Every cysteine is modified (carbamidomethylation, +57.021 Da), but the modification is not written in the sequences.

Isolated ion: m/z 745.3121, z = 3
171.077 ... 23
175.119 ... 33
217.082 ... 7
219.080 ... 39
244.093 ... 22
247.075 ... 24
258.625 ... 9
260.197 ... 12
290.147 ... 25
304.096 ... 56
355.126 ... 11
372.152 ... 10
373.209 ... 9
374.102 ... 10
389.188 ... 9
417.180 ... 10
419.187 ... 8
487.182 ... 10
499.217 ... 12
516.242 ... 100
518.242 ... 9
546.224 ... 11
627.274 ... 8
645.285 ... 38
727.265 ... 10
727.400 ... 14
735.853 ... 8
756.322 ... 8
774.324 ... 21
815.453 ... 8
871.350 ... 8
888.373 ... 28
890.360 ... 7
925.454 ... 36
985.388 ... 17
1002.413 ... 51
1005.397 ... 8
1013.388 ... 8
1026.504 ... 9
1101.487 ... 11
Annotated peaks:
* 175.12 = y1
* 217.08 = int(ES)
* 219.08 = a2
* 244.09 = int(QD)
* 247.08 = b2
* 258.63 = y4^2
* 290.15 = y2
* 304.10 = b3
* 372.15 = int(QDQ)
* 389.19 = a4
* 417.18 = b4
* 419.19 = y3
* 487.18 = int(NNEE)
* 499.22 = y4-NH3
* 516.24 = y4
* 546.22 = b5
* 627.27 = y5-H2O
* 645.29 = y5
* 756.32 = y6-H2O
* 774.32 = y6
* 871.35 = y7-NH3
* 888.37 = y7
* 890.36 = b8
* 985.39 = y8-NH3
* 1002.41 = y8
* 1101.49 = y9
Rank 1: DMGLESEQDQVNNEEPEDR (99%)
PTMs: none
Theoretical neutral mass: 2232.9077 Da
Explained intensity: 77%
Order not fixed by the main ion series: D1-M2, S6-Q8, D9-Q10

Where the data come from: Protein digestion was performed with trypsin. Precursors were fragmented using HCD.